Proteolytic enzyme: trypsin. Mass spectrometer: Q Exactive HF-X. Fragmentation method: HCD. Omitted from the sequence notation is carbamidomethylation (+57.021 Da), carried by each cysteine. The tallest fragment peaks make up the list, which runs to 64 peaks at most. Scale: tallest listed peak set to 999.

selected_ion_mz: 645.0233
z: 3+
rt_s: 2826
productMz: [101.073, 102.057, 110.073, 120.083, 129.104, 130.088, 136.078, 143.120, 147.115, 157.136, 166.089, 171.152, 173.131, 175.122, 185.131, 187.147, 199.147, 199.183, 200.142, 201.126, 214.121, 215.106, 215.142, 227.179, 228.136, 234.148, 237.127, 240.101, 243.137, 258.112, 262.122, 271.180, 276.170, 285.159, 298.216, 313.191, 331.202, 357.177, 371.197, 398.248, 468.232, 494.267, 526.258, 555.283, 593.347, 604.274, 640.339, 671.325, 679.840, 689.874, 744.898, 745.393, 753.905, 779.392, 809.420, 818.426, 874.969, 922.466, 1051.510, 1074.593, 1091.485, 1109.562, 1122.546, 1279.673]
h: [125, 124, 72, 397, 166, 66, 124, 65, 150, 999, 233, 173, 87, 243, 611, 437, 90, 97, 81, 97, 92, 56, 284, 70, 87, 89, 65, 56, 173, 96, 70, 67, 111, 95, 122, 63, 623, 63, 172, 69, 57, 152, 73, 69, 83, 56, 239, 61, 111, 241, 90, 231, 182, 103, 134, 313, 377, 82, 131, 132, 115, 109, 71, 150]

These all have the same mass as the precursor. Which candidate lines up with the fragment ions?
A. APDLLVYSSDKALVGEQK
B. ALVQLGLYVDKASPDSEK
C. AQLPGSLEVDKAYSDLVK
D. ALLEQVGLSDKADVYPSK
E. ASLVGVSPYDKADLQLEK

D
In terms of matched b and y ions, the counts are 3 for A, 3 for B, 2 for C, 14 for D and 1 for E.

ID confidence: confident
Peak assignments: immonium Q = 101.073, immonium E = 102.057, y1-H2O = 129.104, y1-NH3 = 130.088, immonium Y = 136.078, y1 = 147.115, a2 = 157.136, int(LS-CO) = 173.131, b2 = 185.131, int(LL-CO) = 199.183, int(KA) = 200.142, int(LS) = 201.126, int(DV) = 215.106, int(LE-CO) = 215.142, int(LL) = 227.179, int(QV) = 228.136, y2 = 234.148, int(EQ-H2O) = 240.101, int(LE) = 243.137, int(EQ) = 258.112, int(QVG) = 285.159, b3 = 298.216, y3-H2O = 313.191, y3 = 331.202, int(LEQ) = 371.197, int(QVGL) = 398.248, y4 = 494.267, y10++ = 555.283, y12++ = 640.339, y13++ = 689.874, y14-H2O++ = 744.898, y14-NH3++ = 745.393, y14++ = 753.905, y15-H2O++ = 809.420, y15++ = 818.426, y16++ = 874.969, y10 = 1109.562, y12 = 1279.673